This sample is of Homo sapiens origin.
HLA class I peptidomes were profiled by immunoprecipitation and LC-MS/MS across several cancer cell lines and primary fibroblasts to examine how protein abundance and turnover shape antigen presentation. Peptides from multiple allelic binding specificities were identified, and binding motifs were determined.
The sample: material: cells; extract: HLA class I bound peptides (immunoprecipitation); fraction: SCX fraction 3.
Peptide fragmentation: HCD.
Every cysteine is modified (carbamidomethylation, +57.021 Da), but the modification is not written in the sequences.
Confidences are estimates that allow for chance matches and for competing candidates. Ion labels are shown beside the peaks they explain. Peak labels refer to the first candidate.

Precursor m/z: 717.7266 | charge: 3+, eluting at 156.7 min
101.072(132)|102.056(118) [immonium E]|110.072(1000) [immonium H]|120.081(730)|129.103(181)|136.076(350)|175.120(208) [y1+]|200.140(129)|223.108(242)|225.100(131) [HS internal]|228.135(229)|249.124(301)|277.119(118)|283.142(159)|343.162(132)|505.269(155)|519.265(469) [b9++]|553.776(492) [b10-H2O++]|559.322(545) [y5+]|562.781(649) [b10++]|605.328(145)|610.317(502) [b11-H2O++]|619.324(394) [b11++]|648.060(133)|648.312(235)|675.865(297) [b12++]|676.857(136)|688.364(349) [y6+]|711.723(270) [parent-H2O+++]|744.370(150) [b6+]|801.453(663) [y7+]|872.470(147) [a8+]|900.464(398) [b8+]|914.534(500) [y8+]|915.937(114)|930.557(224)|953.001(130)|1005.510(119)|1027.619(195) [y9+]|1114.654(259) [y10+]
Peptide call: MLVREN[+0.9840]GVHSLIIEPVTSR (99%)
Mods: deamidation on N6 | Molecular formula: C93H159N27O29S | Calculated monoisotopic mass: 2150.1518 Da | Precursor mass error: +2.9 ppm | Intensity explained: 65% | Backbone bonds with an ion: 9 of 18 | Protein match: Palladin (PALLD, Q8WX93) | Location: 1183-1201 | Observed mass: 2150.158 Da | Order not fixed by the main ion series: M1-N6, G7-V8, P15-S18